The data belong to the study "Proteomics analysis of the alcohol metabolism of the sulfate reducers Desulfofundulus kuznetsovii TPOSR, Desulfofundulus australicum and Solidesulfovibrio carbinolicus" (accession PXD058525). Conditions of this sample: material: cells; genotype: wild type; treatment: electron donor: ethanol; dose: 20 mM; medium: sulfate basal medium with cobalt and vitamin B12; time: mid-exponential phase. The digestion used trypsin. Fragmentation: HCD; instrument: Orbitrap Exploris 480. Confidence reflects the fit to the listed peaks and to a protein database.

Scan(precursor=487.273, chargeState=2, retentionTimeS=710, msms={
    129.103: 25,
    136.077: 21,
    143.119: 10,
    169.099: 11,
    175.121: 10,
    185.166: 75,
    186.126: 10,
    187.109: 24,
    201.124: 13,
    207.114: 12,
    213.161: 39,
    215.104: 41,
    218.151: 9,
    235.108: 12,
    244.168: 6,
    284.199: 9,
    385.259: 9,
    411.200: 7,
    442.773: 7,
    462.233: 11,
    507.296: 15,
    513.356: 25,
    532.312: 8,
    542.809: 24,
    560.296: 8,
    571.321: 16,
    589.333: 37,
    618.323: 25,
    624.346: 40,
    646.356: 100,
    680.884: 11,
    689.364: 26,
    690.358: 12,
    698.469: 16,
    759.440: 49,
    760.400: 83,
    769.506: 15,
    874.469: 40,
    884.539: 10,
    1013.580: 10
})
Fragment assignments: 646.356 is y8, 759.440 is y9, 215.104 is b2, 874.469 is y10, 589.333 is y7, 129.103 is y1-H2O, 187.109 is a2, 571.321 is y7-H2O, 201.124 is y2-NH3, 218.151 is y2, 532.312 is y6
Proposed sequence: VDLGGGGTVAK
Confidence: confident
Modified residues: none | Chemical formula: C41H72N12O15 | Monoisotopic mass: 972.5240 Da | Share of listed intensity explained: 39% | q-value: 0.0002 | Source protein: M18 family aminopeptidase (C3Y92_06885, A0A4P6HJE5) | Position in protein: 425-435
Probable second peptide in the scan: VLYAEDAGKPLRK, charge 3, m/z 487.28; its peaks: 213.161 is b2, 513.356 is y4, 698.469 is y6, 769.506 is y7, 884.539 is y8, 1013.580 is y9